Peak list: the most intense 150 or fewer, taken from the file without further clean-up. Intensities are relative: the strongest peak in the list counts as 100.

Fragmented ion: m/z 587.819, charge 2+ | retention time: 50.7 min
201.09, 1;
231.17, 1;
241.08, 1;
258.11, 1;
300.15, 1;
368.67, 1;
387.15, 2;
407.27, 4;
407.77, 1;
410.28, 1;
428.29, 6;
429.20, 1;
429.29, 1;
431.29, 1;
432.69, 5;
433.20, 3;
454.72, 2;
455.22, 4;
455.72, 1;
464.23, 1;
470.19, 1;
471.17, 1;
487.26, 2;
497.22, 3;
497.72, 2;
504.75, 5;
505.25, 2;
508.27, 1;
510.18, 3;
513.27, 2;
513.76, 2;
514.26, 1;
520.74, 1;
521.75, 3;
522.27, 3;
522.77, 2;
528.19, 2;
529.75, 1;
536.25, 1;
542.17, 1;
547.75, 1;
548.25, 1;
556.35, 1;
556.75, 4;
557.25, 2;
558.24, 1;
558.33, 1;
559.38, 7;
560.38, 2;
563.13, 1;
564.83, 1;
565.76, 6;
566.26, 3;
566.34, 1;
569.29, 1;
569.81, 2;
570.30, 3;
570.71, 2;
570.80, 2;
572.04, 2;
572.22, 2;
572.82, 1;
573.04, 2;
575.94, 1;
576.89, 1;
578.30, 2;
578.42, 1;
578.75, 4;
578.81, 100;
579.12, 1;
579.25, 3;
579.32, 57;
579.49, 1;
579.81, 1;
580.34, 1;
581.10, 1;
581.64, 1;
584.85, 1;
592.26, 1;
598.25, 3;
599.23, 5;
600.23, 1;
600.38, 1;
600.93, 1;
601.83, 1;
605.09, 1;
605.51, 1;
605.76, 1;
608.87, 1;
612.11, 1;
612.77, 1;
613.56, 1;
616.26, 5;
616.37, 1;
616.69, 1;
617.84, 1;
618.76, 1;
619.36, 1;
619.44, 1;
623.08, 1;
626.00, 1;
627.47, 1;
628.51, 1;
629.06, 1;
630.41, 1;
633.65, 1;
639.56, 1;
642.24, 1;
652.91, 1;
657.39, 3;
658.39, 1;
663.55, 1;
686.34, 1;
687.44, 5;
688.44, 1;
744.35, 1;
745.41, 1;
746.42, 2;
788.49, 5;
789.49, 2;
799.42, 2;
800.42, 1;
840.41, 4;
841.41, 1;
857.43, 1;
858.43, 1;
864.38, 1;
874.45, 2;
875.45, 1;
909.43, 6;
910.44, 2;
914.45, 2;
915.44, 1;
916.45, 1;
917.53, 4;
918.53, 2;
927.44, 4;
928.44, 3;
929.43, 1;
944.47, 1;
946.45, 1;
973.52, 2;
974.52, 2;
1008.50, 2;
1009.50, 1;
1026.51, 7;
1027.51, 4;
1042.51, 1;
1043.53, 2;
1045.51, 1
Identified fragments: 231.17 = y2; 431.29 = y4; 559.38 = y5; 630.41 = y6; 687.44 = y7; 788.49 = y8; 917.53 = y9; 258.11 = b2; 387.15 = b3; 616.26 = b6; 744.35 = b7; 857.43 = b8; 944.47 = b9; 1043.53 = b10; 522.27 = b10²⁺; 241.08 = b2-NH3; 470.19 = b4-H2O; 471.17 = b4-NH3; 528.19 = b5-NH3; 598.25 = b6-H2O; 599.23 = b6-NH3; 840.41 = b8-NH3; 927.44 = b9-NH3; 464.23 = b9-NH3²⁺; 1026.51 = b10-NH3; 513.27 = b10-H2O²⁺; 513.76 = b10-NH3²⁺; 578.81 = precursor-H2O²⁺; 428.29 = KISV internal; 429.29 = KISV internal 13C; 514.26 = b10-NH3²⁺ 13C; 522.77 = b10²⁺ 13C; 560.38 = y5 13C; 579.32 = precursor-H2O²⁺ 13C; 600.23 = b6-NH3 13C; 688.44 = y7 13C; 789.49 = y8 13C; 841.41 = b8-NH3 13C; 858.43 = b8 13C; 918.53 = y9 13C; 928.44 = b9-NH3 13C; 1027.51 = b10-NH3 13C
Best hit: QEETGAKISVL
Posterior probability: 99%
Chemical formula: C50H87N13O19 | Theoretical neutral mass: 1173.6241 Da | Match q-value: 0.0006 | Organism: Homo sapiens | Precursor neutral mass: 1173.623 Da | Order not shown by the fragments: Q1-E2

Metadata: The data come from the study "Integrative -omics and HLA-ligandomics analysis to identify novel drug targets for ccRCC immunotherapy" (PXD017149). This one is from Homo sapiens. The sample: material: tumor tissue; clinical group: clear cell renal cell carcinoma; extract: HLA class I peptides (W6/32 immunoprecipitation). Protease digestion: not performed. MS instrument: LTQ Orbitrap | fragmentation: CID.